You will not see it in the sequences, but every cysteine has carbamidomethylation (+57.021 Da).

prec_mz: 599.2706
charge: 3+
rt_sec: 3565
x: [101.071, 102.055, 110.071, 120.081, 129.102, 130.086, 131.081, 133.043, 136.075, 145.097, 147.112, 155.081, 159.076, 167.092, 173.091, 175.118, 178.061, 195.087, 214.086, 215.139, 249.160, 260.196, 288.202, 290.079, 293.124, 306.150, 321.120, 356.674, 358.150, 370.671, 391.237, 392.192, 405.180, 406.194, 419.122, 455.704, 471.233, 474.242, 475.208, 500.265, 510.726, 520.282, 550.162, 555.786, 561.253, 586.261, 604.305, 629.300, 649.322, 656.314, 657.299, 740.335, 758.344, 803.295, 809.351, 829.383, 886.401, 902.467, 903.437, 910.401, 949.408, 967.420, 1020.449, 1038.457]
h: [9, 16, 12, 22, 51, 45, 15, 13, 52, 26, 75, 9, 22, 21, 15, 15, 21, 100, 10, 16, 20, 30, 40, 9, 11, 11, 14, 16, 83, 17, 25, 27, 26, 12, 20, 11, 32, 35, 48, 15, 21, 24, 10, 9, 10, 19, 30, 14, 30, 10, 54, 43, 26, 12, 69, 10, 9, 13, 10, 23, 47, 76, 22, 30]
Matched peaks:
- y1, 147.11
- y2, 260.20
- y3, 391.24
- y4, 520.28
- y5, 649.32
- y6, 809.35
- y6 2+, 405.18
- y7, 910.40
- y7 2+, 455.70
- y8, 967.42
- y9, 1038.46
- b2, 195.09
- b3, 358.15
- b4, 471.23
- b5, 586.26
- b6, 657.30
- b7, 758.34
- b8, 829.38
- b9, 886.40
- y1-H2O, 129.10
- y1-NH3, 130.09
- y8-H2O, 949.41
- y8-H2O 2+, 475.21
- y9-H2O, 1020.45
- y9-H2O 2+, 510.73
- y10-H2O 2+, 561.25
- b7-H2O, 740.34
- b7-H2O 2+, 370.67
- b8-H2O 2+, 406.19
- a2, 167.09
- a6, 629.30
- internal GT-CO, 131.08
- internal AT-CO, 145.10
- internal AT-H2O, 155.08
- internal GT, 159.08
- internal AT, 173.09
- internal CE, 290.08
- internal CEE, 419.12
- internal CEEM, 550.16
- immonium E, 102.06
- immonium H, 110.07
- immonium C(cam), 133.04
- immonium Y, 136.08
Top hit: GHYLN(+0.98)ATAGTCEEMLK (prob. 99%)
PTMs: deamidation on N5 | Calculated monoisotopic mass: 1794.7917 Da | Error: -0.9 ppm | Matched intensity: 78% | Backbone bonds with an ion: 14 of 15 | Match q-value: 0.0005 | Species: Marchantia polymorpha

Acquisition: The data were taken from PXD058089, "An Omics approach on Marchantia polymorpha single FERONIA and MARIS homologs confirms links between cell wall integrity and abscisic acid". The sample under study is from Marchantia polymorpha. Thalli with rhizoids ground, urea/DTT extraction, chloroform-methanol precipitation, trypsin digest; pooled library SCX StageTip fractionation; EASY-nLC 1200 C18 nanoLC, Q Exactive Plus, data-dependent Top15 HCD. Experimental condition: run type: fraction series; material: thallus with rhizoids; pooled conditions: Tak-1, Tak-2, Mpfer-1, Mpmri-1; extract: strong cation exchange fractionation; fraction: SCX fraction 8. Cleaved with trypsin. Run on Q Exactive Plus, fragmented with HCD.